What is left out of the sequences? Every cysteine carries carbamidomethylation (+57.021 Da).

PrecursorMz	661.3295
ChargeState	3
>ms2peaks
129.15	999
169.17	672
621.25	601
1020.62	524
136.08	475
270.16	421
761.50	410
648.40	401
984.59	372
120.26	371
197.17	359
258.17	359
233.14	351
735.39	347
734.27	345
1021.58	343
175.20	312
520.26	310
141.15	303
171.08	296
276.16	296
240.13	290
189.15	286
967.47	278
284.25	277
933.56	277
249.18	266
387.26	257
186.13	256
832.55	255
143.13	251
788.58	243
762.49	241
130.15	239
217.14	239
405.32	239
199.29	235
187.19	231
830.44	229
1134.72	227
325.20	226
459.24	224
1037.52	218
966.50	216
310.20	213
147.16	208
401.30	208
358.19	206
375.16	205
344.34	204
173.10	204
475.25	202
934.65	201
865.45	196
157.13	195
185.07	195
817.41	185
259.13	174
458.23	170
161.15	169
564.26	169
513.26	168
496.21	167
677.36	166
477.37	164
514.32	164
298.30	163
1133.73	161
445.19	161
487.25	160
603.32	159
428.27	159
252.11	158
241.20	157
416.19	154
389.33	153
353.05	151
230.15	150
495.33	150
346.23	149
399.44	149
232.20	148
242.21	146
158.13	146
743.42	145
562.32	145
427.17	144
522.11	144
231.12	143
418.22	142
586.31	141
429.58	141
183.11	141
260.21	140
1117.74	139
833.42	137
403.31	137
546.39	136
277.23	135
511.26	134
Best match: STKPVFTSPATMLTDEEK, 0.99
Formula: C86H140N20O31S
Precursor mass error: -2.4 ppm
Matched intensity: 29%
Species: Rattus norvegicus
Measured neutral mass: 1980.967 Da
Fragment matches: 120.26 F immonium, 129.15 y1-H2O+, 147.16 y1+, 161.15 a2+, 171.08 b2-H2O+, 189.15 b2+, 258.17 y2-H2O+, 276.16 y2+, 405.32 y3+, 495.33 b5-H2O+, 513.26 b5+, 520.26 y4+, 603.32 y5-H2O+, 621.25 y5+, 734.27 y6+, 735.39 y13++, 743.42 b7-H2O+, 761.50 b7+, 762.49 b7+ iso1, 830.44 b8-H2O+, 865.45 y7+, 966.50 y8+, 1037.52 y9+

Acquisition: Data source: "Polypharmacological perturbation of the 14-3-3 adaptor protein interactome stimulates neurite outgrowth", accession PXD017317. The biological material was derived from Rattus norvegicus. Sample conditions: material: cortical neuron lysate; time: 7 days in vitro; extract: GST-14-3-3 epsilon pull-down. Proteolysis was carried out with trypsin. For these measurements the instrument was Orbitrap Fusion. Low-resolution MS/MS; allow 0.5 m/z on fragment masses.